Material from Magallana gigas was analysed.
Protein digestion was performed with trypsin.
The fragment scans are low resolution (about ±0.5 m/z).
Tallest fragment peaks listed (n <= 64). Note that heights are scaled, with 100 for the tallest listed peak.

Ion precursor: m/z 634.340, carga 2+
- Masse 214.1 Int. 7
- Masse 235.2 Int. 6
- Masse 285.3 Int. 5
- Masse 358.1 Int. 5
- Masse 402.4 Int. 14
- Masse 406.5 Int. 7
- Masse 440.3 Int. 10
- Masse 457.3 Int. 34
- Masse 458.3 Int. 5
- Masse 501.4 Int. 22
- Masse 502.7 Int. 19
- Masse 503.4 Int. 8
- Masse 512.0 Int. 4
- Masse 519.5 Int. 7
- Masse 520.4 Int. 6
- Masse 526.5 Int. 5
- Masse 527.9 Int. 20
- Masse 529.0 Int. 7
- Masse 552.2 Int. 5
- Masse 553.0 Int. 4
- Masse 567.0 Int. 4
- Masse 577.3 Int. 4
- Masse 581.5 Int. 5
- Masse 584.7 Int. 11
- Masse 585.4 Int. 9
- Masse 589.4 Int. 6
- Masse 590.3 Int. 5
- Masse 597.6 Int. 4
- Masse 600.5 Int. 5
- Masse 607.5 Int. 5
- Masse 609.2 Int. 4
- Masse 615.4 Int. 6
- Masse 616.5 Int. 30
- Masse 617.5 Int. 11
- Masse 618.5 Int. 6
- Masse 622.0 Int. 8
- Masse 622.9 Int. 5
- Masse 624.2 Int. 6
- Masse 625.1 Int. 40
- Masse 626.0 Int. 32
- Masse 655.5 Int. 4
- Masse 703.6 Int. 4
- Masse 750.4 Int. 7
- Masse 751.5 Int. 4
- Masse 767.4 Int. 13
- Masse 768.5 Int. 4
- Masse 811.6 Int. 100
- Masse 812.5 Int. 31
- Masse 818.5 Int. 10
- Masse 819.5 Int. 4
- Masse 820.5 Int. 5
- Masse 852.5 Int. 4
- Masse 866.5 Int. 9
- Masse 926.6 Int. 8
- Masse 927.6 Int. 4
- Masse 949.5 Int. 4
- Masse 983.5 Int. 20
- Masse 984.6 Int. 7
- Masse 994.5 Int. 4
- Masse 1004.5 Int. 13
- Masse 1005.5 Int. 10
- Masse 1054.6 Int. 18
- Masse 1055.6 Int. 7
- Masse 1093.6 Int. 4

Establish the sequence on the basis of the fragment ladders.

The precursor has m/z 634.340 and charge 2+, which gives a neutral mass of 1266.665 Da.

y ions read from the C-terminal end; the starting point is water plus a proton (19.018):
y? 402.4: +383.4 = a gap, not read here
y? 501.4: +99.0 = V
y? 600.5: +99.1 = V
y? 811.6: +211.1 = a gap, perhaps N + P
y? 926.6: +115.0 = D
y? 983.5: +56.9 = G
y? 1054.6: +71.1 = A
What is left from the last y ion to MH+: 213.1 = a gap, perhaps G + R, or N + V

b ladder from the N-terminus, baseline proton = 1.007:
b2 214.1: +213.1 = a gap, perhaps G + R, or N + V
b3 285.3: +71.2 = A
b5 457.3: +172.0 = a gap, perhaps A + T, or D + G
b? 767.4: +310.1 = a gap, perhaps F + Y, or M(+15.99) + Y
b? 866.5: +99.1 = V
b? 994.5: +128.0 = K/Q
b? 1093.6: +99.1 = V
Last b -> MH+ - H2O (whole peptide): 156.1 = R

These singly charged ions give only part of the sequence: [gap 213.1]AGD[gap 211.1]VV(K/Q)VR.

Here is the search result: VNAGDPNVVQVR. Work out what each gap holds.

213.1 Da is VN, whose residues add up to 213.111.
211.1 Da is PN, whose residues add up to 211.096.
Total: 1266.668 Da calculated, 1266.665 Da from the precursor.

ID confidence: 99%
Annotation:
- b2, 214.1
- b3, 285.3
- y3, 402.4
- b5-NH3, 440.3
- b5, 457.3
- b5 isotope, 458.3
- y4, 501.4
- y10^2, 527.9
- y5, 600.5
- parent-H2O^2, 625.1
- b8-NH3, 750.4
- b8-NH3 isotope, 751.5
- b8, 767.4
- b8 isotope, 768.5
- y7, 811.6
- y7 isotope, 812.5
- b9, 866.5
- y8, 926.6
- y8 isotope, 927.6
- y9, 983.5
- y9 isotope, 984.6
- b10, 994.5
- y10, 1054.6
- y10 isotope, 1055.6
- b11, 1093.6